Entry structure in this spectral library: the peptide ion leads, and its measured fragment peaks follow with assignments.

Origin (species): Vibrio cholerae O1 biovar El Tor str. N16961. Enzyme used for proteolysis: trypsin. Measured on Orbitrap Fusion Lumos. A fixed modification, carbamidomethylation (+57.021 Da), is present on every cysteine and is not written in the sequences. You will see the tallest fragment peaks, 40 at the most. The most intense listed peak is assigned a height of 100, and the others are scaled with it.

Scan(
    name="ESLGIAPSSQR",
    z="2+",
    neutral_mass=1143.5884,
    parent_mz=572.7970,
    msms=[(102.055, 3, "a(1)"), (129.103, 7), (143.118, 5, "LG-28 internal"), (147.113, 4), (171.077, 3), (171.113, 3, "LG internal"), (173.128, 3, "SL-28 internal"), (175.119, 6, "y(1)"), (189.087, 3, "a(2)"), (199.072, 10, "b(2)-18"), (201.123, 3, "SL internal"), (217.082, 8, "b(2)"), (258.144, 4, "SLG internal"), (266.150, 5), (284.160, 3), (284.197, 4, "LGI internal"), (287.651, 6, "y(5)^2+"), (294.146, 6), (310.177, 3), (312.156, 15, "b(3)-18"), (323.170, 3, "y(6)^2+"), (369.177, 22, "b(4)-18"), (387.188, 11, "b(4)"), (454.266, 10), (472.278, 6), (477.241, 3, "y(4)"), (479.786, 4), (482.262, 7, "b(5)-18"), (553.300, 2, "b(6)-18"), (557.269, 4, "y(5)-17"), (575.298, 14), (627.322, 2, "y(6)-18"), (628.307, 3, "y(6)-17"), (645.332, 100, "y(6)"), (758.416, 19, "y(7)"), (815.437, 57, "y(8)"), (928.520, 9, "y(9)"), (929.539, 3), (930.470, 3), (958.568, 5)]
)
Confidence: 0.90